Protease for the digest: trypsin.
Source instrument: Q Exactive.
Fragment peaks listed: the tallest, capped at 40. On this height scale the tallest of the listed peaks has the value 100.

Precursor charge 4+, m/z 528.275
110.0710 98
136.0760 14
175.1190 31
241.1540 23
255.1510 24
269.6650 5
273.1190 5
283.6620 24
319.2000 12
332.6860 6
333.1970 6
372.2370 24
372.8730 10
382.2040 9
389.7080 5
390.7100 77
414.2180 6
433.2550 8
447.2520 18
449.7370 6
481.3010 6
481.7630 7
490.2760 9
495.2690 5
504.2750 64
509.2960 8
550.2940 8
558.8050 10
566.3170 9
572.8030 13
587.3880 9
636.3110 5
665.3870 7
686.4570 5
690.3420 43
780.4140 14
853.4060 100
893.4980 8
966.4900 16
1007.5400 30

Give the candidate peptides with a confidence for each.
[iTRAQ4plex]-GLGHGVDLNHIYGETLDR
Match confidence: very high, 99%

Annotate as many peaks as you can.
853.4060 (y7) | 110.0710 (imm. H) | 390.7100 (b7²⁺) | 504.2750 (y4) | 690.3420 (y6) | 175.1190 (y1) | 1007.5400 (b9) | 372.2370 (b3) | 283.6620 (b5²⁺) | 255.1510 (b4²⁺) | 447.2520 (b8²⁺) | 966.4900 (y8) | 780.4140 (b7) | 136.0760 (imm. Y) | 572.8030 (b10²⁺) | 382.2040 (b10³⁺) | 566.3170 (b5) | 893.4980 (b8) | 509.2960 (b4) | 665.3870 (b6) | 481.3010 (a4) | 333.1970 (b6²⁺) | 273.1190 (y2-NH3) | 495.2690 (b9-H2O²⁺)